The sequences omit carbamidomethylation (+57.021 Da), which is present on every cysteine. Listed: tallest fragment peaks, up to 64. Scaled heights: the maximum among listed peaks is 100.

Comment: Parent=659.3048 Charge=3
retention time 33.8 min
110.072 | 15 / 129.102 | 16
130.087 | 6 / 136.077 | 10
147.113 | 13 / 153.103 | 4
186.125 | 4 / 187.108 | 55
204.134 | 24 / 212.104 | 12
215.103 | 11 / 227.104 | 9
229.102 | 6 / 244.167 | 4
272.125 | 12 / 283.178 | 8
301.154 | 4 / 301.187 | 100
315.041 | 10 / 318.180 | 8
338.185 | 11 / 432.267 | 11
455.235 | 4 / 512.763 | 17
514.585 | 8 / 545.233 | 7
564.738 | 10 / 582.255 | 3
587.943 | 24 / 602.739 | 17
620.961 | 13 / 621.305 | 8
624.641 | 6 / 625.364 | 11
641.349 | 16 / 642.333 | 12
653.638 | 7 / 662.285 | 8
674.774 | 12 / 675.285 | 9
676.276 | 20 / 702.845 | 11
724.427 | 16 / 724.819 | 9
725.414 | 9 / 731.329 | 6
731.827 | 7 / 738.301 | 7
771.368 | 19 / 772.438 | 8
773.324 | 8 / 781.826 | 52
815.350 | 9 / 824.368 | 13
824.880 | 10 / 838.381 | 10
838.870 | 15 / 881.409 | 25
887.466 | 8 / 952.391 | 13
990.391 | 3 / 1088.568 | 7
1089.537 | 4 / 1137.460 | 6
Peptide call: N[Deamidated]VGYHNEHHDFPNIPGK
Reliability: 99%
Runners-up: -
Error: -2.4 ppm
Explained intensity: 64%
Organism: Homo sapiens
Observed mass: 1974.893 Da
Stretches of unproven order: N6-H8, P12-N13
Fragment annotation: 110.072 = H immonium; 129.102 = y1-H2O; 130.087 = y1-NH3; 136.077 = Y immonium; 147.113 = y1; 186.125 = y2-H2O; 187.108 = a2; 204.134 = y2; 212.104 = internal PN; 215.103 = b2; 272.125 = b3; 283.178 = y3-H2O; 301.187 = y3; 512.763 = y9^2; 545.233 = b9^2; 587.943 = y15^3; 602.739 = b10^2; 620.961 = y16^3; 625.364 = y6; 653.638 = p-NH3^3; 676.276 = b11^2; 702.845 = y12^2; 771.368 = y13^2; 772.438 = y7; 781.826 = b13^2; 881.409 = y15^2; 887.466 = y8; 952.391 = b8

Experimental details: The sample comes from Homo sapiens. The spectra were recorded with HCD fragmentation.